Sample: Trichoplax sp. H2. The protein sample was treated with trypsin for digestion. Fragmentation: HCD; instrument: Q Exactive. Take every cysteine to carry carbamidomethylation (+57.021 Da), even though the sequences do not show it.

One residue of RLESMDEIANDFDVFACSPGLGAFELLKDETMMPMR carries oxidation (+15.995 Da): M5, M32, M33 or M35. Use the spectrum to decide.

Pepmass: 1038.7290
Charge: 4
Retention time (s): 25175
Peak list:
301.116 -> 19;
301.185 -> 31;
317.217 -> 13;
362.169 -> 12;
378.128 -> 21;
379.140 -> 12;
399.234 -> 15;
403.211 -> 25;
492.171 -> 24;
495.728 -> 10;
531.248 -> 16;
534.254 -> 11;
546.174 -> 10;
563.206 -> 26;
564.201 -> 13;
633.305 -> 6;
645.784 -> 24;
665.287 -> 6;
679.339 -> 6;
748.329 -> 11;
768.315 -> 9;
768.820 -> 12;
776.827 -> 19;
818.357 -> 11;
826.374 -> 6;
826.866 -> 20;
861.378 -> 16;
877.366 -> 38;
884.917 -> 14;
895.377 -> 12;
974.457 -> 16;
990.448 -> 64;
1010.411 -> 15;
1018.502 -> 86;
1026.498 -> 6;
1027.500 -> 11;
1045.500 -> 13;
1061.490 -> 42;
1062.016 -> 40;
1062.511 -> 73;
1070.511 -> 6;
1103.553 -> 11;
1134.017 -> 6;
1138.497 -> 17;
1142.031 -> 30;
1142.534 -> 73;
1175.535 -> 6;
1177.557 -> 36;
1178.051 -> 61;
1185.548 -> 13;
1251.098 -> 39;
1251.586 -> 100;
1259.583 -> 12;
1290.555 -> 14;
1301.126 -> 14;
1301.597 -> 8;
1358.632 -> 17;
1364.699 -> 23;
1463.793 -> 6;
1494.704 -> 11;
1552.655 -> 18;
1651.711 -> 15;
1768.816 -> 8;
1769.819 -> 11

M5 carries the modification: RLESM[Oxidation]DEIANDFDVFACSPGLGAFELLKDETMMPMR. M5 accounts for b8 at 990.448, y18(2+) at 1018.502 and y10 at 1251.586, which M32 cannot do. The signal assigned to b8 at 990.448, y18(2+) at 1018.502 and y10 at 1251.586 is compatible with M5 and not with M33. b8 at 990.448, y18(2+) at 1018.502 and y10 at 1251.586 can be matched with the modification on M5, but not with it on M35.

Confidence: 99%
Assigned peaks: 301.12 = internal-AND, 362.17 = internal-FDV, 378.13 = internal-DFD, 379.14 = internal-FAC, 399.23 = b3, 403.21 = y3, 492.17 = internal-NDFD, 495.73 = b8(2+), 531.25 = b9(2+), 534.25 = y4, 633.31 = b5, 645.78 = b11(2+), 665.29 = y5, 679.34 = y18(3+), 748.33 = b6, 768.32 = b13-NH3(2+), 768.82 = b13-NH3(2+) M+1, 776.83 = b13(2+), 826.37 = b14(2+), 877.37 = b7, 884.92 = y15(2+), 895.38 = y7, 990.45 = b8, 1010.41 = y8, 1018.50 = y18(2+), 1061.49 = b9, 1062.02 = y19(2+), 1062.51 = y19(2+) M+1, 1138.50 = y9, 1142.03 = y20(2+), 1142.53 = y20(2+) M+1, 1175.54 = b10, 1177.56 = y21(2+), 1178.05 = y21(2+) M+1, 1251.10 = y22(2+), 1251.59 = y10, 1290.56 = b11, 1364.70 = y11, 1552.66 = b13, 1651.71 = b14, 1768.82 = y15, 1769.82 = y15 M+1